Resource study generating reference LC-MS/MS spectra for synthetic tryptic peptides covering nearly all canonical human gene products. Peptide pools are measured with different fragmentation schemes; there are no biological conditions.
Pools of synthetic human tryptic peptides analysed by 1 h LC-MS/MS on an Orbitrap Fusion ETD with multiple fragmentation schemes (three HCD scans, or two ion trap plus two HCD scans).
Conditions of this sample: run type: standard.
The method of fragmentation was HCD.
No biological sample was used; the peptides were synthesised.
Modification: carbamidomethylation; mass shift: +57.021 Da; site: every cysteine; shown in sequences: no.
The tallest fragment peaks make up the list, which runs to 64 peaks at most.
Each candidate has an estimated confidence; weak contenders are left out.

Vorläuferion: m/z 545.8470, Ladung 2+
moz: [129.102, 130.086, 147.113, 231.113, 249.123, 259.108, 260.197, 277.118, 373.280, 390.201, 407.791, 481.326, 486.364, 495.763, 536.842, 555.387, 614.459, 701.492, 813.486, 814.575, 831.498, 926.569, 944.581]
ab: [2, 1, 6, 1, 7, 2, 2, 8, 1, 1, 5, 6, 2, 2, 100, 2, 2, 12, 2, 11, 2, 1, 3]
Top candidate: EFISKLLIK
Match confidence: 0.99
PTMs: none
Calculated monoisotopic mass: 1089.6798 Da
Mass error: -0.3 ppm
Explained intensity: 97%
Backbone bonds with an ion: 8 of 8
Observed mass: 1089.679 Da
Order not fixed by the main ion series: none
Ions assigned: 129.10 y1-H2O | 130.09 y1-NH3 | 147.11 y1 | 249.12 a2 | 259.11 b2-H2O | 260.20 y2 | 277.12 b2 | 373.28 y3 | 390.20 b3 | 407.79 y7^2 | 481.33 y8^2 | 486.36 y4 | 536.84 precursor-H2O^2 | 614.46 y5 | 701.49 y6 | 813.49 b7-H2O | 814.58 y7 | 831.50 b7 | 926.57 b8-H2O | 944.58 b8